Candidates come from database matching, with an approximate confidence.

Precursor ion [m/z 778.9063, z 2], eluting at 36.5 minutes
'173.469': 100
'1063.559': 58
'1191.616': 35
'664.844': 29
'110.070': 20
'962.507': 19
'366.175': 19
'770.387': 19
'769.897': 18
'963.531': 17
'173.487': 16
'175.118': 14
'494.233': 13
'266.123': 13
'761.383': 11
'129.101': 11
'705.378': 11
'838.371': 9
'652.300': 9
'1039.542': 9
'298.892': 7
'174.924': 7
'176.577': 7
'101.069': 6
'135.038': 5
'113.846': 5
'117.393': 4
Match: LDHQTGSLTITNTR
Conf.: good
Monoisotopic mass: 1555.7954 Da
Precursor neutral mass: 1555.798 Da
Assigned peaks:
y1: 175.118
y6: 705.378
y9: 962.507
y10: 1063.559
y11: 1191.616
y12++: 664.844
b3: 366.175
b4: 494.233
b6: 652.300
p-H2O++: 769.897
p-NH3++: 770.387
HQ internal: 266.123
imm Q: 101.069
imm H: 110.070

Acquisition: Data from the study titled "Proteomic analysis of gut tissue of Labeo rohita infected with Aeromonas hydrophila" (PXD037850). The sample derives from Labeo rohita. Sample details: material: intestine tissue; treatment: vehicle (PBS injection); time: 48 hours post infection. Digestion of the proteins employed trypsin. Acquired on Orbitrap Fusion with HCD.